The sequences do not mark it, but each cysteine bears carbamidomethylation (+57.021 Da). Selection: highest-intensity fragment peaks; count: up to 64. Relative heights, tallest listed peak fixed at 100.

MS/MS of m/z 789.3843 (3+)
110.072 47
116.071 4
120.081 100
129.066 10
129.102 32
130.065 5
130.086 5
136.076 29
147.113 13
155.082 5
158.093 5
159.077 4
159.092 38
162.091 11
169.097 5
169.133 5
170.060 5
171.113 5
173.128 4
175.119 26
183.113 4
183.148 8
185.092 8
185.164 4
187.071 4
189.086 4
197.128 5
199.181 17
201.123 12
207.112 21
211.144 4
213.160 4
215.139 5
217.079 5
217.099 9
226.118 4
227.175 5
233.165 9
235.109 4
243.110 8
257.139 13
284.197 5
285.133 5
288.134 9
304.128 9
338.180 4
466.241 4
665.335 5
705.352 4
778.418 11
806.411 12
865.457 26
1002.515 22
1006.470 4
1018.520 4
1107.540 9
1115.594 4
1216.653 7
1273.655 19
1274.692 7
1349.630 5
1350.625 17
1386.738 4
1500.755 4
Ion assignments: imm. H (110.07); imm. F (120.08); AG internal (129.07); imm. Y (136.08); y1-NH3 (158.09); GT internal (159.08); imm. W (159.09); LG internal (171.11); SL-CO internal (173.13); y1 (175.12); SL-H2O internal (183.11); TL-H2O internal (197.13); SL internal (201.12); a2 (207.11); TL internal (215.14); b2-H2O (217.10); b2 (235.11); QN internal (243.11); TW internal (288.13); b3-H2O (304.13); y2 (338.18); y4 (466.24); y6 (665.34); y7 (778.42); y15-NH3++ (806.41); y8 (865.46); y9 (1002.52); b19-NH3++ (1006.47); y10 (1115.59); y11 (1216.65); y12 (1273.66); y13 (1386.74)
Top candidate: FSSETWQNLGTLHSLAQAGYR, probability 99%
PTMs: none
Molecular formula: C105H156N30O33
Precursor error: -5.9 ppm
Precursor neutral mass: 2365.131 Da
Stretches of unproven order: F1-S2, S3-N8, A16-Q17, A18-G19

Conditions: This one is from Felis catus. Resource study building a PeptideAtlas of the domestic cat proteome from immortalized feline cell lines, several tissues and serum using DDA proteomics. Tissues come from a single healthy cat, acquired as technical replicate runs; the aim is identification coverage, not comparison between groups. Sample conditions: material: brain tissue; health: healthy. The digesting enzyme was trypsin. The instrument in this experiment was Q Exactive HF; ions were fragmented by HCD.